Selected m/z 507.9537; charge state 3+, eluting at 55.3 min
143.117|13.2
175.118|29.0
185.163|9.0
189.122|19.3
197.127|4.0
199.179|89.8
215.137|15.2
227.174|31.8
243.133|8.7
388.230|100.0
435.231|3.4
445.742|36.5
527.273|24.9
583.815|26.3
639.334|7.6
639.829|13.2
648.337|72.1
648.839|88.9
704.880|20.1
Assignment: LLEIYN(deam)ALRPYR
P(correct): 0.99
Could also be: -
Modified residues: deamidation on N6
Formula: C71H112N18O19
Calculated mass: 1520.8351 Da
Error: +2.7 ppm
Matched intensity: 93%
Bonds covered: 8 of 11
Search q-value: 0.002
Residues the ladder does not order: A7-R9, P10-Y11
Matched peaks: 175.12: y1, 435.23: y3, 388.23: y6 2+, 445.74: y7 2+, 527.27: y8 2+, 583.82: y9 2+, 648.34: y10 2+, 704.88: y11 2+, 227.17: b2, 639.33: y10-H2O 2+, 639.83: y10-NH3 2+, 199.18: a2, 215.14: internal-LE-CO, 243.13: internal-LE, 648.84: y10 2+ iso1

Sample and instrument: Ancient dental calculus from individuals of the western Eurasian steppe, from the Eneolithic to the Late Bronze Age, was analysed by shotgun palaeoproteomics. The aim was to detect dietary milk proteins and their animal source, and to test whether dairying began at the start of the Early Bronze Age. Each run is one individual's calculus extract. Experimental condition: organism: Homo sapiens; material: dental calculus (ancient). enzyme=trypsin. The instrument was Q Exactive HF.